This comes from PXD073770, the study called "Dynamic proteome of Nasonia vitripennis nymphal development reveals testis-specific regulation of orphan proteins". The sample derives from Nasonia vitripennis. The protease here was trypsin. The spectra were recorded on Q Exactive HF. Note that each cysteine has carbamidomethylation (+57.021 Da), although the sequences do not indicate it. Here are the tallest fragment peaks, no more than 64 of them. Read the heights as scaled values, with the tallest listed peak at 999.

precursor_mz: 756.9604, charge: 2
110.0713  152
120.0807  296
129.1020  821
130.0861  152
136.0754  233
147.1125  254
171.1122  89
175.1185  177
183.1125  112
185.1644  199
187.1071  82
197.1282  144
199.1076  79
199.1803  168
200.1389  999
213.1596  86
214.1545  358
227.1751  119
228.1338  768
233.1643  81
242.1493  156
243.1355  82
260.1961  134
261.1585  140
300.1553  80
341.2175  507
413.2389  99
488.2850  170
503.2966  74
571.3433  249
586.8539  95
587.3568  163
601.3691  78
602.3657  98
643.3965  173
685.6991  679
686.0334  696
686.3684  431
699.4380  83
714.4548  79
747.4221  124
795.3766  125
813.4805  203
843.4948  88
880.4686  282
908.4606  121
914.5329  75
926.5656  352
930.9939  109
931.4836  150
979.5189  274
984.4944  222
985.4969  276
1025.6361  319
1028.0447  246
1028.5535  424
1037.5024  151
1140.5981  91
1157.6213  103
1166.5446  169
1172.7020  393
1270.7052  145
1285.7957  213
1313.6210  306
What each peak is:
* 200.14 = a(2)+
* 129.10 = y(1)-H2O+
* 228.13 = b(2)+
* 341.22 = b(3)+
* 1172.70 = y(10)+
* 926.57 = y(8)+
* 1025.64 = y(9)+
* 120.08 = imm F
* 147.11 = y(1)+
* 571.34 = y(5)+
* 1285.80 = y(11)+
* 813.48 = y(7)+
* 643.40 = y(11)++
* 488.29 = b(4)+
* 587.36 = b(5)+
* 130.09 = y(1)-NH3+
* 260.20 = y(2)+
* 586.85 = y(10)++
* 699.44 = y(6)+
Peptide candidates:
1. NILFVINKPDVLK 99%
Mods: none; Calculated mass: 1511.9076 Da; Precursor error: -0.9 ppm; Share of listed intensity explained: 43%; From protein: NAC-A/B domain-containing protein (100114855, A0A7M7G9L8); Position in protein: 96-108; Order not fixed by the main ion series: N1-I2, P9-V11
Probably mixed in: AKFEELNMDLFR (2+, m/z 756.88): y(1)+ 175.12, y(6)+ 795.38, y(7)+ 908.46, y(8)+ 1037.50, y(9)+ 1166.54, y(10)+ 1313.62